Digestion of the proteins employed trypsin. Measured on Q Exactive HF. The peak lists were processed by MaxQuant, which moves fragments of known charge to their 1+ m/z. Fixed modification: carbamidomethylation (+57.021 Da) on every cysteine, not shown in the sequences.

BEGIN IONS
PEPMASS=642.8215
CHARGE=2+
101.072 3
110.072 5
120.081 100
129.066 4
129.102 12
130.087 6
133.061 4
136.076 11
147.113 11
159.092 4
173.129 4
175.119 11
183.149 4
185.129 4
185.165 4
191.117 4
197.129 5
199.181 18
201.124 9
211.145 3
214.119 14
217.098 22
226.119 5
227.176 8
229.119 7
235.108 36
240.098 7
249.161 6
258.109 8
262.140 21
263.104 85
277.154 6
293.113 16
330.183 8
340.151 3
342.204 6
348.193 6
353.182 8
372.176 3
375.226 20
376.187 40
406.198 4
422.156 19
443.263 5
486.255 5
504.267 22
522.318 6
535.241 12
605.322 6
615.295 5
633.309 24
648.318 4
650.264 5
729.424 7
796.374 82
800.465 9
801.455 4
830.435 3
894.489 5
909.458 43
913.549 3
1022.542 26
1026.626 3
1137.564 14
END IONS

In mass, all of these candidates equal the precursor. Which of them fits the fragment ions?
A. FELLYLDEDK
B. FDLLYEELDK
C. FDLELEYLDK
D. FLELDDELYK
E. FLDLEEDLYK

Candidate B. Matched b and y fragment ions: 3 for A, 11 for B, 8 for C, 2 for D and 5 for E.

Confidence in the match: near certain
Annotation: Imm-F (120.081), y1-H2O (129.102), y1-NH3 (130.087), Imm-Y (136.076), y1 (147.113), internal LL-CO (199.181), internal DL-CO (201.124), internal LL (227.176), internal DL (229.119), a2 (235.108), internal LY-CO (249.161), y2 (262.140), b2 (263.104), internal LY (277.154), internal YE (293.113), internal DLL (342.204), a3 (348.193), internal EEL (372.176), y3 (375.226), b3 (376.187), internal LYE (406.198), internal YEE (422.156), y4-H2O (486.255), y4 (504.267), internal LYEE (535.241), y5-H2O (615.295), y5 (633.309), y6 (796.374), y7 (909.458), y8 (1022.542), y9 (1137.564)